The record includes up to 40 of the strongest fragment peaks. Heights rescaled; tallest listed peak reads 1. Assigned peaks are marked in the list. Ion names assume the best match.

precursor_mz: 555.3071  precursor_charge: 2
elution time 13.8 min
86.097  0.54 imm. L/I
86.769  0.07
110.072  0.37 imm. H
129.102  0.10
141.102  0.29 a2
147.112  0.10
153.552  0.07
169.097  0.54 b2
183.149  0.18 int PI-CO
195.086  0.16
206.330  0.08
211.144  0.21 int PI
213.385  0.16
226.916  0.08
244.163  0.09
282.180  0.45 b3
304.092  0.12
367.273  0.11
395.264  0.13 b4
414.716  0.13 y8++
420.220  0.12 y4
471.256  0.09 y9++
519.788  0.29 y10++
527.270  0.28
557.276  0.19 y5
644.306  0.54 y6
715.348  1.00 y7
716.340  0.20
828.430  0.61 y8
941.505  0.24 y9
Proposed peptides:
1. APIIASHSSAR (confident, 99%)
Molecular formula: C47H80N16O15; Theoretical neutral mass: 1108.5989 Da; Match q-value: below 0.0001

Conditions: This sample is of Maribacter sp. MAR_2009_72 origin. Sample details: strain: MAR_2009_72 (DSM 29384); material: cells; medium: HaHa_100V with 0.3 g/L casamino acids; treatment: galactose; dose: 2 g/L; time: harvest at OD600 0.25. The proteins had been digested by trypsin. Instrument: Q Exactive HF, HCD.